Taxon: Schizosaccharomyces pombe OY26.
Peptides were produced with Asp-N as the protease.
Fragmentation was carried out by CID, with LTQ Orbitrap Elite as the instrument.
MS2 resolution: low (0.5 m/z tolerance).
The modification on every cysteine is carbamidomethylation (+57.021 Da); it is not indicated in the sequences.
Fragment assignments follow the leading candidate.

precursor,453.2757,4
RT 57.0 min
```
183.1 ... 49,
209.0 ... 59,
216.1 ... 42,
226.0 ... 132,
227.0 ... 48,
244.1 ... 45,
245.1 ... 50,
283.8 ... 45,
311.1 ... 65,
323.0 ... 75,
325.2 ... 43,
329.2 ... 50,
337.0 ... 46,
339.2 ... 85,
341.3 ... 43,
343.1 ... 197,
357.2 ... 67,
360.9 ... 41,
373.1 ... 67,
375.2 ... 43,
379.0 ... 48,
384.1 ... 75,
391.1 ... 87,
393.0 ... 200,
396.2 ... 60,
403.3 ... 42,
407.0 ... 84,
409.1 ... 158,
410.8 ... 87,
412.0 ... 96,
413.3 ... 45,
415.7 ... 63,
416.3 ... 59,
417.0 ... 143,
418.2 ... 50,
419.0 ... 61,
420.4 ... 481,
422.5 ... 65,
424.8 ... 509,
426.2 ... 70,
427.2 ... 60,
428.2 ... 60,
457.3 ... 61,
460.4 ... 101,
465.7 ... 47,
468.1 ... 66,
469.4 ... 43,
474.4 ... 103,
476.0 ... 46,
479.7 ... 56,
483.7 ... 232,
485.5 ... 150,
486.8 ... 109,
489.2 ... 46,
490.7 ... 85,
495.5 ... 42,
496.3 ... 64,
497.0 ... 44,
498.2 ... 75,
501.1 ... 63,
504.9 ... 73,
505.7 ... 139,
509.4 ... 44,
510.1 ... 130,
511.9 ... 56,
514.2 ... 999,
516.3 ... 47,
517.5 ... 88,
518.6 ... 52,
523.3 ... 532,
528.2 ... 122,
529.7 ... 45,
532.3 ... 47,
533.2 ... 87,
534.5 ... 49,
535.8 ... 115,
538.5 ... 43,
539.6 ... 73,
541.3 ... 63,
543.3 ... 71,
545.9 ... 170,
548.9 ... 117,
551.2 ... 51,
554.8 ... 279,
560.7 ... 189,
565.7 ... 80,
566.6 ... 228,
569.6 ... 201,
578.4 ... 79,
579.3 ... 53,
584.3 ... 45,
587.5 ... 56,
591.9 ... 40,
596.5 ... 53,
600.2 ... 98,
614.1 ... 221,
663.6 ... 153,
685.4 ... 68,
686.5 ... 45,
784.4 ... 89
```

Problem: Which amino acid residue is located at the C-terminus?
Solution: That is leucine or isoleucine (L/I).

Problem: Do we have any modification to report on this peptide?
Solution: None.

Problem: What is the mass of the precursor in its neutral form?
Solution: 1809.074 Da = 4 × (m/z − 1.00728).

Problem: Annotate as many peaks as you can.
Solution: 245.1 -> y2 +LL, 460.4 -> y4 +SK, 514.2 -> y9 2+, 614.1 -> y11 2+ +AE, 663.6 -> y12 2+ +V, 523.3 -> y14 3+ +LK, 244.1 -> b2 +DK, 357.2 -> b3 +L, 584.3 -> b5 +KV, 784.4 -> b7 +AE, 393.0 -> b7 2+, 554.8 -> b10 2+ +PIN, 226.0 -> b2-H2O, 339.2 -> b3-H2O, 485.5 -> b4 or y13 3+

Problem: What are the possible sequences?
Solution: DKLKVAEPINNKSKLL 0.99

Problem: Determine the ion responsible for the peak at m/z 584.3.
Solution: At m/z 584.3: b5, corresponding to the first 5 residues (DKLKV), charge 1+.

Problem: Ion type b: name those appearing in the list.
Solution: b2, b3, b5, b7 and b10.

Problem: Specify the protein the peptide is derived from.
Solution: Glutamate synthase [NADH] (glt1, Q9C102), residues 1256 to 1271.